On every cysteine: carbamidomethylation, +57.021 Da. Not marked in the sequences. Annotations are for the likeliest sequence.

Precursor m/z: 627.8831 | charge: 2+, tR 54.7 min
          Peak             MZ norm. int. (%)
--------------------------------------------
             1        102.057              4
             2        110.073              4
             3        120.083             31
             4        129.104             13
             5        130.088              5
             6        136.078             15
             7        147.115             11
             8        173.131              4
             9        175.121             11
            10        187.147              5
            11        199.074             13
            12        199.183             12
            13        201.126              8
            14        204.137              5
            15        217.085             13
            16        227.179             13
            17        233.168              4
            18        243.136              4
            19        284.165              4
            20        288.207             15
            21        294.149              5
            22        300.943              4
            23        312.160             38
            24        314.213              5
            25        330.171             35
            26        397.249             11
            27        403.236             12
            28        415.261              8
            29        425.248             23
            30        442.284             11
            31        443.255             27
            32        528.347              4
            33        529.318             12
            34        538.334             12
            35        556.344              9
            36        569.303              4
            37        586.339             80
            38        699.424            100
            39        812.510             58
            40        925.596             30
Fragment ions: y(1) 175.12, y(2) 288.21, y(4) 442.28, y(5) 529.32, y(6) 586.34, y(7) 699.42, y(8) 812.51, y(9) 925.60, b(2) 217.09, b(3) 330.17, b(4) 443.26, b(5) 556.34, b(2)-H2O 199.07, b(3)-H2O 312.16, b(4)-H2O 425.25, b(5)-H2O 538.33, a(1) 102.06, a(4) 415.26, a(5) 528.35, int SI-CO 173.13, int IL-CO 199.18, int SI 201.13, int IL 227.18, int SIL 314.21
Proposed peptide: ESILIIGSGPIR 99%
Molecular formula: C56H99N15O17
Error: +13.8 ppm
Share of listed intensity explained: 80%
Bond coverage: 9 of 11
Protein: Carbamoyl phosphate synthase large chain (carB, A0A7Z8G4P0)
Position in protein: 552-563
Organism: Carnobacterium divergens
Precursor neutral mass: 1253.752 Da
Residues whose order the peaks leave open: E1-S2, G9-P10

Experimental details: Conditions of this sample: material: bacterial cells; medium: meat simulation medium; time: exponential growth phase. The proteins had been digested by trypsin. Acquired on Q Exactive HF-X with HCD.